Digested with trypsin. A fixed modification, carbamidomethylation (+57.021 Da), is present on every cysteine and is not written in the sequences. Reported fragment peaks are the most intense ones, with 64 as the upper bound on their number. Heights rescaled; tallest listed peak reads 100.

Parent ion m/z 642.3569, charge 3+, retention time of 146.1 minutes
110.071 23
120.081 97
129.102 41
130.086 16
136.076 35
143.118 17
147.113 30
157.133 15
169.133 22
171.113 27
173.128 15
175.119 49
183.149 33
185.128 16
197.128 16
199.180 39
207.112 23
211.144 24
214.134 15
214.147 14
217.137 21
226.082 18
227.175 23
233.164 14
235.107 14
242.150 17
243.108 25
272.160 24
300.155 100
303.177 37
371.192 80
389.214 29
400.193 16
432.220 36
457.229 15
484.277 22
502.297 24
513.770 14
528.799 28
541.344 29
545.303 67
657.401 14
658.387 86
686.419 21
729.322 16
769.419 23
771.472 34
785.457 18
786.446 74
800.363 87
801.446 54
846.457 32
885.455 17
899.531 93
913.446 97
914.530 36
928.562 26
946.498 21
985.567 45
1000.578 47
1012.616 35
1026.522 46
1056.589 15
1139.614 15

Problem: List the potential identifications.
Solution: RQDGNTGAILIQLLEQR - 0.99

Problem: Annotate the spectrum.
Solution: 175.119 -> y1, 242.150 -> internal-GAI, 303.177 -> y2, 371.192 -> internal-LEQ, 400.193 -> b3, 432.220 -> y3, 457.229 -> b9^2, 484.277 -> internal-QLLE, 513.770 -> b10^2, 545.303 -> y4, 658.387 -> y5, 729.322 -> b7, 769.419 -> y6-17, 786.446 -> y6, 800.363 -> b8, 885.455 -> a9, 899.531 -> y7, 913.446 -> b9, 1012.616 -> y8, 1026.522 -> b10, 1139.614 -> b11

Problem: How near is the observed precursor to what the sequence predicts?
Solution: The calculated value is m/z 642.3570, and the resulting error is -0.1 ppm.

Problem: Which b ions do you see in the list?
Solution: b3, b7, b8, b9, b10 and b11.